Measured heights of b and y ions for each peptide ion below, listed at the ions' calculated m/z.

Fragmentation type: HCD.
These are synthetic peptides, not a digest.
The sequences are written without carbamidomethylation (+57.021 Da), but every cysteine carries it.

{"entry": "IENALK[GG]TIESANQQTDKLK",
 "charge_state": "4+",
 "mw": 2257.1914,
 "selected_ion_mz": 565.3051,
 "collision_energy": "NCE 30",
 "peaks": [
  {"moz": 147.11, "height": 20, "ann": "y1+"},
  {"moz": 243.13, "height": 51, "ann": "b2+"},
  {"moz": 260.20, "height": 10, "ann": "y2+"},
  {"moz": 357.18, "height": 14, "ann": "b3+"},
  {"moz": 388.29, "height": 13, "ann": "y3+"},
  {"moz": 428.21, "height": 28, "ann": "b4+"},
  {"moz": 430.75, "height": 5, "ann": "y7++"},
  {"moz": 487.77, "height": 12, "ann": "y8++"},
  {"moz": 503.32, "height": 7, "ann": "y4+"},
  {"moz": 523.29, "height": 11, "ann": "y9++"},
  {"moz": 541.30, "height": 21, "ann": "b5+"},
  {"moz": 566.80, "height": 39, "ann": "y10++"},
  {"moz": 573.31, "height": 8, "ann": "y14+++"},
  {"moz": 604.37, "height": 26, "ann": "y5+"},
  {"moz": 611.00, "height": 14, "ann": "y15+++"},
  {"moz": 631.32, "height": 100, "ann": "y11++"},
  {"moz": 634.68, "height": 12, "ann": "y16+++"},
  {"moz": 667.01, "height": 9, "ann": "b17+++"},
  {"moz": 672.70, "height": 13, "ann": "y17+++"},
  {"moz": 687.86, "height": 41, "ann": "y12++"},
  {"moz": 704.70, "height": 4, "ann": "b18+++"},
  {"moz": 715.71, "height": 4, "ann": "y18+++"},
  {"moz": 732.43, "height": 16, "ann": "y6+"},
  {"moz": 738.39, "height": 77, "ann": "y13++"},
  {"moz": 783.44, "height": 8, "ann": "b6+"},
  {"moz": 859.46, "height": 34, "ann": "y14++"},
  {"moz": 860.48, "height": 17, "ann": "y7+"},
  {"moz": 884.48, "height": 11, "ann": "b7+"},
  {"moz": 916.00, "height": 16, "ann": "y15++"},
  {"moz": 951.52, "height": 7, "ann": "y16++"},
  {"moz": 974.53, "height": 13, "ann": "y8+"},
  {"moz": 1045.56, "height": 6, "ann": "y9+"},
  {"moz": 1132.60, "height": 7, "ann": "y10+"},
  {"moz": 1261.64, "height": 8, "ann": "y11+"}
]}

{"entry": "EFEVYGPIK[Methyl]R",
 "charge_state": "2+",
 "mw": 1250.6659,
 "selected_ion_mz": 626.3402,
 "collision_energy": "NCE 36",
 "peaks": [
  {"moz": 175.12, "height": 21, "ann": "y1+"},
  {"moz": 277.12, "height": 32, "ann": "b2+"},
  {"moz": 292.70, "height": 9, "ann": "y5++"},
  {"moz": 317.23, "height": 5, "ann": "y2+"},
  {"moz": 374.23, "height": 16, "ann": "y6++"},
  {"moz": 406.16, "height": 25, "ann": "b3+"},
  {"moz": 423.76, "height": 16, "ann": "y7++"},
  {"moz": 488.28, "height": 9, "ann": "y8++"},
  {"moz": 505.23, "height": 2, "ann": "b4+"},
  {"moz": 527.37, "height": 17, "ann": "y4+"},
  {"moz": 561.82, "height": 10, "ann": "y9++"},
  {"moz": 584.39, "height": 63, "ann": "y5+"},
  {"moz": 747.45, "height": 100, "ann": "y6+"},
  {"moz": 846.52, "height": 40, "ann": "y7+"},
  {"moz": 975.56, "height": 38, "ann": "y8+"},
  {"moz": 1122.63, "height": 2, "ann": "y9+"}
]}

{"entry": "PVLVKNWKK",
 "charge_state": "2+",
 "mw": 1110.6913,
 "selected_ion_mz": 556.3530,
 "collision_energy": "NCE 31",
 "peaks": [
  {"moz": 147.11, "height": 85, "ann": "y1+"},
  {"moz": 197.13, "height": 79, "ann": "b2+"},
  {"moz": 275.21, "height": 12, "ann": "y2+"},
  {"moz": 310.21, "height": 44, "ann": "b3+"},
  {"moz": 409.28, "height": 14, "ann": "b4+"},
  {"moz": 458.29, "height": 43, "ann": "y7++"},
  {"moz": 483.30, "height": 15, "ann": "b8++"},
  {"moz": 507.83, "height": 38, "ann": "y8++"},
  {"moz": 575.33, "height": 23, "ann": "y4+"},
  {"moz": 703.42, "height": 33, "ann": "y5+"},
  {"moz": 802.49, "height": 35, "ann": "y6+"},
  {"moz": 915.58, "height": 100, "ann": "y7+"},
  {"moz": 1014.65, "height": 17, "ann": "y8+"}
]}

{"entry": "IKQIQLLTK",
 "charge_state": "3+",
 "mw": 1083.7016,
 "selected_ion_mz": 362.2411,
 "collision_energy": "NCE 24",
 "peaks": [
  {"moz": 147.11, "height": 23, "ann": "y1+"},
  {"moz": 181.13, "height": 3, "ann": "y3++"},
  {"moz": 237.67, "height": 3, "ann": "y4++"},
  {"moz": 242.19, "height": 8, "ann": "b2+"},
  {"moz": 248.16, "height": 59, "ann": "y2+"},
  {"moz": 301.70, "height": 2, "ann": "y5++"},
  {"moz": 306.20, "height": 9, "ann": "b5++"},
  {"moz": 361.24, "height": 47, "ann": "y3+"},
  {"moz": 362.74, "height": 2, "ann": "b6++"},
  {"moz": 370.24, "height": 23, "ann": "b3+"},
  {"moz": 474.33, "height": 68, "ann": "y4+"},
  {"moz": 483.33, "height": 11, "ann": "b4+"},
  {"moz": 486.32, "height": 100, "ann": "y8++"},
  {"moz": 602.39, "height": 11, "ann": "y5+"},
  {"moz": 611.39, "height": 13, "ann": "b5+"},
  {"moz": 715.47, "height": 10, "ann": "y6+"},
  {"moz": 724.47, "height": 7, "ann": "b6+"},
  {"moz": 843.53, "height": 10, "ann": "y7+"}
]}

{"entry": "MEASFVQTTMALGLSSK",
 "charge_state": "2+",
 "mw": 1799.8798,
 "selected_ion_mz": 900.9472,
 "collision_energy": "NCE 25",
 "peaks": [
  {"moz": 261.09, "height": 22, "ann": "b2+"},
  {"moz": 321.18, "height": 22, "ann": "y3+"},
  {"moz": 332.13, "height": 36, "ann": "b3+"},
  {"moz": 419.16, "height": 18, "ann": "b4+"},
  {"moz": 491.28, "height": 29, "ann": "y5+"},
  {"moz": 566.23, "height": 13, "ann": "b5+"},
  {"moz": 604.37, "height": 10, "ann": "y6+"},
  {"moz": 665.30, "height": 15, "ann": "b6+"},
  {"moz": 675.40, "height": 18, "ann": "y7+"},
  {"moz": 793.35, "height": 12, "ann": "b7+"},
  {"moz": 806.44, "height": 16, "ann": "y8+"},
  {"moz": 907.49, "height": 34, "ann": "y9+"},
  {"moz": 1008.54, "height": 64, "ann": "y10+"},
  {"moz": 1136.60, "height": 100, "ann": "y11+"},
  {"moz": 1235.67, "height": 78, "ann": "y12+"},
  {"moz": 1382.73, "height": 27, "ann": "y13+"},
  {"moz": 1540.80, "height": 14, "ann": "y15+"}
]}

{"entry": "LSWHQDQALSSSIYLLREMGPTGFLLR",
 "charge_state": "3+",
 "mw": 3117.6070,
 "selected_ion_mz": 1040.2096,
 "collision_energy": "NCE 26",
 "peaks": [
  {"moz": 524.26, "height": 50, "ann": "b4+"},
  {"moz": 652.32, "height": 50, "ann": "b5+"},
  {"moz": 1020.55, "height": 50, "ann": "y18++"},
  {"moz": 1077.09, "height": 50, "ann": "y19++"},
  {"moz": 1234.15, "height": 100, "ann": "y22++"},
  {"moz": 1298.18, "height": 100, "ann": "y23++"}
]}

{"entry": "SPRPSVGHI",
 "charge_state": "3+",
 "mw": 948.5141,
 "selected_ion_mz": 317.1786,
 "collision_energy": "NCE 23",
 "peaks": [
  {"moz": 132.10, "height": 4, "ann": "y1+"},
  {"moz": 171.10, "height": 2, "ann": "b3++"},
  {"moz": 263.14, "height": 1, "ann": "b5++"},
  {"moz": 269.16, "height": 6, "ann": "y2+"},
  {"moz": 305.17, "height": 8, "ann": "y6++"},
  {"moz": 326.18, "height": 10, "ann": "y3+"},
  {"moz": 341.19, "height": 5, "ann": "b3+"},
  {"moz": 383.22, "height": 21, "ann": "y7++"},
  {"moz": 409.72, "height": 1, "ann": "b8++"},
  {"moz": 425.25, "height": 4, "ann": "y4+"},
  {"moz": 431.75, "height": 100, "ann": "y8++"},
  {"moz": 438.25, "height": 2, "ann": "b4+"},
  {"moz": 512.28, "height": 4, "ann": "y5+"},
  {"moz": 525.28, "height": 5, "ann": "b5+"},
  {"moz": 609.34, "height": 6, "ann": "y6+"},
  {"moz": 681.37, "height": 7, "ann": "b7+"}
]}

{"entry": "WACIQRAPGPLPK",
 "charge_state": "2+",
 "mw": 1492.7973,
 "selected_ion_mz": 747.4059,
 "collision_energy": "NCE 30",
 "peaks": [
  {"moz": 147.11, "height": 15, "ann": "y1+"},
  {"moz": 244.17, "height": 100, "ann": "y2+"},
  {"moz": 258.12, "height": 5, "ann": "b2+"},
  {"moz": 418.15, "height": 15, "ann": "b3+"},
  {"moz": 520.76, "height": 5, "ann": "b9++"},
  {"moz": 608.38, "height": 15, "ann": "y6+"},
  {"moz": 618.85, "height": 30, "ann": "y11++"},
  {"moz": 625.83, "height": 10, "ann": "b11++"},
  {"moz": 654.37, "height": 15, "ann": "y12++"},
  {"moz": 815.40, "height": 5, "ann": "b6+"},
  {"moz": 835.51, "height": 5, "ann": "y8+"},
  {"moz": 886.44, "height": 20, "ann": "b7+"},
  {"moz": 963.57, "height": 20, "ann": "y9+"},
  {"moz": 1040.51, "height": 15, "ann": "b9+"},
  {"moz": 1076.66, "height": 10, "ann": "y10+"},
  {"moz": 1236.69, "height": 10, "ann": "y11+"},
  {"moz": 1250.65, "height": 75, "ann": "b11+"}
]}

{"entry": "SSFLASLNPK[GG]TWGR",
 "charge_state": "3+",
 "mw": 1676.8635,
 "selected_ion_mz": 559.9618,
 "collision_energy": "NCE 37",
 "peaks": [
  {"moz": 175.07, "height": 11, "ann": "b2+"},
  {"moz": 175.12, "height": 6, "ann": "y1+"},
  {"moz": 232.14, "height": 11, "ann": "y2+"},
  {"moz": 260.14, "height": 2, "ann": "y4++"},
  {"moz": 322.14, "height": 8, "ann": "b3+"},
  {"moz": 381.21, "height": 1, "ann": "y5++"},
  {"moz": 418.22, "height": 17, "ann": "y3+"},
  {"moz": 429.73, "height": 78, "ann": "y6++"},
  {"moz": 435.22, "height": 3, "ann": "b4+"},
  {"moz": 486.75, "height": 6, "ann": "y7++"},
  {"moz": 506.26, "height": 1, "ann": "b5+"},
  {"moz": 519.27, "height": 45, "ann": "y4+"},
  {"moz": 543.30, "height": 2, "ann": "y8++"},
  {"moz": 622.33, "height": 1, "ann": "y10++"},
  {"moz": 761.41, "height": 15, "ann": "y5+"},
  {"moz": 858.46, "height": 100, "ann": "y6+"},
  {"moz": 972.50, "height": 35, "ann": "y7+"},
  {"moz": 1085.59, "height": 7, "ann": "y8+"},
  {"moz": 1172.62, "height": 11, "ann": "y9+"},
  {"moz": 1243.65, "height": 10, "ann": "y10+"}
]}

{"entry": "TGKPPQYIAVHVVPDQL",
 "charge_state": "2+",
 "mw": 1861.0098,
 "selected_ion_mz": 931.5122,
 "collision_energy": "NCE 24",
 "peaks": [
  {"moz": 260.16, "height": 9, "ann": "y2+"},
  {"moz": 287.17, "height": 12, "ann": "b3+"},
  {"moz": 375.19, "height": 3, "ann": "y3+"},
  {"moz": 384.22, "height": 7, "ann": "b4+"},
  {"moz": 472.24, "height": 100, "ann": "y4+"},
  {"moz": 571.31, "height": 18, "ann": "y5+"},
  {"moz": 596.83, "height": 4, "ann": "b11++"},
  {"moz": 609.34, "height": 3, "ann": "b6+"},
  {"moz": 646.36, "height": 6, "ann": "b12++"},
  {"moz": 670.38, "height": 3, "ann": "y6+"},
  {"moz": 695.90, "height": 15, "ann": "b13++"},
  {"moz": 744.42, "height": 3, "ann": "b14++"},
  {"moz": 772.40, "height": 4, "ann": "b7+"},
  {"moz": 788.43, "height": 85, "ann": "y14++"},
  {"moz": 801.94, "height": 11, "ann": "b15++"},
  {"moz": 807.44, "height": 11, "ann": "y7+"},
  {"moz": 852.48, "height": 6, "ann": "y15++"},
  {"moz": 865.96, "height": 12, "ann": "b16++"},
  {"moz": 885.48, "height": 5, "ann": "b8+"},
  {"moz": 906.50, "height": 5, "ann": "y8+"},
  {"moz": 956.52, "height": 3, "ann": "b9+"},
  {"moz": 977.54, "height": 5, "ann": "y9+"},
  {"moz": 1055.59, "height": 11, "ann": "b10+"},
  {"moz": 1090.63, "height": 2, "ann": "y10+"},
  {"moz": 1192.65, "height": 5, "ann": "b11+"},
  {"moz": 1253.69, "height": 3, "ann": "y11+"},
  {"moz": 1291.72, "height": 14, "ann": "b12+"},
  {"moz": 1390.78, "height": 62, "ann": "b13+"},
  {"moz": 1478.80, "height": 5, "ann": "y13+"},
  {"moz": 1575.85, "height": 18, "ann": "y14+"}
]}